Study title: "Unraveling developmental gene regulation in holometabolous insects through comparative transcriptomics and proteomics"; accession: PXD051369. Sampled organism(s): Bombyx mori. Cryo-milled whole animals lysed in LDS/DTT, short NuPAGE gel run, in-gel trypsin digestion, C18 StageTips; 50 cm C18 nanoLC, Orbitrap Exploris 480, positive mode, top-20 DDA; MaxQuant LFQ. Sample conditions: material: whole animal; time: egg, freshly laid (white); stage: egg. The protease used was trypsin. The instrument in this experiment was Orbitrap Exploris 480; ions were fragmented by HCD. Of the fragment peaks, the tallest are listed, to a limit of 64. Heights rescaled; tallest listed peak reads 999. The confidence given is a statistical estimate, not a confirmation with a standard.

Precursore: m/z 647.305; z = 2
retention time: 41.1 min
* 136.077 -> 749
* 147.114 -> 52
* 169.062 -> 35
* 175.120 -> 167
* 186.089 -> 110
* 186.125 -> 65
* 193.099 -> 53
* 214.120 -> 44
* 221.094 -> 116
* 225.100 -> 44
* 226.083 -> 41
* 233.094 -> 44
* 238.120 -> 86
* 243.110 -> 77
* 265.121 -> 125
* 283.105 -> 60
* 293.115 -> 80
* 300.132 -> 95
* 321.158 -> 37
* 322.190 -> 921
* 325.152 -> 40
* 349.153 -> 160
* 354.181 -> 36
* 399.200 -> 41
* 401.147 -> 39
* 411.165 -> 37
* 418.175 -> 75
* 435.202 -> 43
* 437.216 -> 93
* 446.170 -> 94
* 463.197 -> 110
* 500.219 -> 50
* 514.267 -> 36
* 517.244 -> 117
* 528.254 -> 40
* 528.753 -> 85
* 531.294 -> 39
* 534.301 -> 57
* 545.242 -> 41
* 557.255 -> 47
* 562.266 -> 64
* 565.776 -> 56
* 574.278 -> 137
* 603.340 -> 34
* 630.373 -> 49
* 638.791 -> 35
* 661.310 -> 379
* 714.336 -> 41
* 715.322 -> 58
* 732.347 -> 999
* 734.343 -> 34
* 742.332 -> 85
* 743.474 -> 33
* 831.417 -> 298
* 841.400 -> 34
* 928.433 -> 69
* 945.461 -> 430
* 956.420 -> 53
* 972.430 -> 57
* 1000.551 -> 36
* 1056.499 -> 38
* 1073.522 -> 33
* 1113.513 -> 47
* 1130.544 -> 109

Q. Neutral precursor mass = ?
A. Result 1292.595 Da; calc: (m/z − 1.00728) × 2.

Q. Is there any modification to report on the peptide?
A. No, none.

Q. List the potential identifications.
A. YGQNVASHDFR, probability 0.99

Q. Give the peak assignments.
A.
ion	m/z
y1	175.120
y2	322.190
y3	437.216
y4	574.278
y5	661.310
y6	732.347
y7	831.417
y8	945.461
y9	1073.522
y10	1130.544
y10^2	565.776
b2	221.094
b3	349.153
b4	463.197
b5	562.266
b9	972.430
y4-NH3	557.255
y6-H2O	714.336
y6-NH3	715.322
y8-NH3	928.433
y9-NH3	1056.499
y9-H2O^2	528.254
y9-NH3^2	528.753
y10-NH3	1113.513
b4-NH3	446.170
b5-NH3	545.242
a2	193.099
a3	321.158
a4	435.202
p-NH3^2	638.791
internal GQ	186.089
internal NV-CO	186.125
internal NV	214.120
internal SH	225.100
internal QN	243.110
internal GQN	300.132
internal GQNV	399.200
internal ASHD	411.165
Imm-Y	136.077

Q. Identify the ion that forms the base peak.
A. Ion: y6. m/z: 732.347. Corresponds to the last 6 residues (ASHDFR), charge 1+.

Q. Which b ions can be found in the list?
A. b2, b3, b4, b5 and b9.

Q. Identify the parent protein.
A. Egg-specific protein (693022, Q17219), residues 454 to 464.